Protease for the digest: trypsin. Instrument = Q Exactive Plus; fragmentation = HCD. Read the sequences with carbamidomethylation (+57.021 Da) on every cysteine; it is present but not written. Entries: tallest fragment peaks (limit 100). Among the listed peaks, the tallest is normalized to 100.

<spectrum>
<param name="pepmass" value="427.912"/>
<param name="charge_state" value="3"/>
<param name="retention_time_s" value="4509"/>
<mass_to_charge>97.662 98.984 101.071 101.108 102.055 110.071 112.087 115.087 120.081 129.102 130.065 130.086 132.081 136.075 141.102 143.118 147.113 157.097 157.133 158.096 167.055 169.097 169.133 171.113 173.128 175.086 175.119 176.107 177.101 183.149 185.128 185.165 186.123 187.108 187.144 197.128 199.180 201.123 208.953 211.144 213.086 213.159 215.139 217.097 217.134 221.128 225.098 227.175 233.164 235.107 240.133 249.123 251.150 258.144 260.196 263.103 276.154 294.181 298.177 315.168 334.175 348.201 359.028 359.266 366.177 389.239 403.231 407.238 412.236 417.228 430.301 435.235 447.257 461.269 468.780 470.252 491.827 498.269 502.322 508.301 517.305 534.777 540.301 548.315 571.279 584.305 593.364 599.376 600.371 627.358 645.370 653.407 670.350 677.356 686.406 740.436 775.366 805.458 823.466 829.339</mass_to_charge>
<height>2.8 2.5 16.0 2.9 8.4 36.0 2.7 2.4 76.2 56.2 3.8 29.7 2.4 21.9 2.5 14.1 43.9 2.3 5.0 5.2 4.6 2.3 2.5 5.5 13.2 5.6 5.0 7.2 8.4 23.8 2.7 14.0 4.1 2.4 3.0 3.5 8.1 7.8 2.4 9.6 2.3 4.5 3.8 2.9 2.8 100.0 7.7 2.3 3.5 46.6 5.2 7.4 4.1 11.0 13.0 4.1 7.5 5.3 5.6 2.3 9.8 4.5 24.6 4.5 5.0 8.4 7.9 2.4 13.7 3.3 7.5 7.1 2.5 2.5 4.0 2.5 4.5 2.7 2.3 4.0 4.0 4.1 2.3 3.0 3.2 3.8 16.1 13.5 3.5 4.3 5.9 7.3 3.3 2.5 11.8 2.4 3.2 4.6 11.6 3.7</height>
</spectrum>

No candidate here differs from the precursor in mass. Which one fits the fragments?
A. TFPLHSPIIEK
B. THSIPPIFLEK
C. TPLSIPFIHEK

Choice A, TFPLHSPIIEK. The b and y ions that match come to 11 for A, 3 for B and 2 for C.

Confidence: 0.99
Annotated peaks:
  101.108 imm. K
  102.055 imm. E
  110.071 imm. H
  120.081 imm. F
  129.102 y1-H2O+
  130.086 y1-NH3+
  147.113 y1+
  183.149 internal-PL-CO
  199.180 internal-II-CO
  211.144 internal-PL
  221.128 a2+
  225.098 internal-HS
  227.175 internal-II
  249.123 b2+
  251.150 internal-LH
  258.144 y2-H2O+
  276.154 y2+
  298.177 internal-SPI
  348.201 internal-PLH
  389.239 y3+
  403.231 y7-H2O++
  412.236 y7++
  435.235 internal-PLHS
  468.780 y8++
  502.322 y4+
  508.301 y9-H2O++
  517.305 y9++
  599.376 y5+
  645.370 internal-PLHSPI
  686.406 y6+
  805.458 y7-H2O+
  823.466 y7+